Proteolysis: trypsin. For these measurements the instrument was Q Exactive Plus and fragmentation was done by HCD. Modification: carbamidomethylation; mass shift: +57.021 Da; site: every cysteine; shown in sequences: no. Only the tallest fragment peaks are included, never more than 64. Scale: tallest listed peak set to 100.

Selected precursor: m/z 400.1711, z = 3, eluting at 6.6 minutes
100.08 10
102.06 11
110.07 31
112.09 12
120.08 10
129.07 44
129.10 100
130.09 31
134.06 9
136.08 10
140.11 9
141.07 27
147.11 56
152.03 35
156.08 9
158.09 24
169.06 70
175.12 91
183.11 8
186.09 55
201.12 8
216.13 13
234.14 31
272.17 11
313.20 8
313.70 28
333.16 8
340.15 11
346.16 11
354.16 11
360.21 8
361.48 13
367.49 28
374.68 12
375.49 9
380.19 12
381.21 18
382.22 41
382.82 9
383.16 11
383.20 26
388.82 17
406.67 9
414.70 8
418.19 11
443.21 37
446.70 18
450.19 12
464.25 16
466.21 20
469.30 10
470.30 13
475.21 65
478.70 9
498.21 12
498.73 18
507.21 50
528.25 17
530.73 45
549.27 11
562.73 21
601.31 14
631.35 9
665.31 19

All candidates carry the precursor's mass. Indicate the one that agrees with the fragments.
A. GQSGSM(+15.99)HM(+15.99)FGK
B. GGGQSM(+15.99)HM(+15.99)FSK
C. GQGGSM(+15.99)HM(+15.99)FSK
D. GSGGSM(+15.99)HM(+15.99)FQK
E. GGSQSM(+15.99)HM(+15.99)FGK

C
How many b and y ions does each candidate match? 3 for A, 8 for B, 11 for C, 1 for D and 1 for E.

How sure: 99%
Fragment assignments: 110.07 immonium H; 120.08 immonium F; 129.10 y_1-H2O; 130.09 y_1-NH3; 147.11 y_1; 158.09 a_2; 169.06 b_2-NH3; 186.09 b_2; 216.13 y_2-H2O; 234.14 y_2; 333.16 y_5(2+); 374.68 y_6-CH4SO(2+); 381.21 y_3; 406.67 y_6(2+); 418.19 y_7-CH4SO(2+); 446.70 y_8-CH4SO(2+); 450.19 y_7(2+); 464.25 y_4-CH4SO; 475.21 y_9-CH4SO(2+); 478.70 y_8(2+); 498.21 y_9-H2O(2+); 507.21 y_9(2+); 528.25 y_4; 562.73 y_10-NH3(2+); 601.31 y_5-CH4SO; 665.31 y_5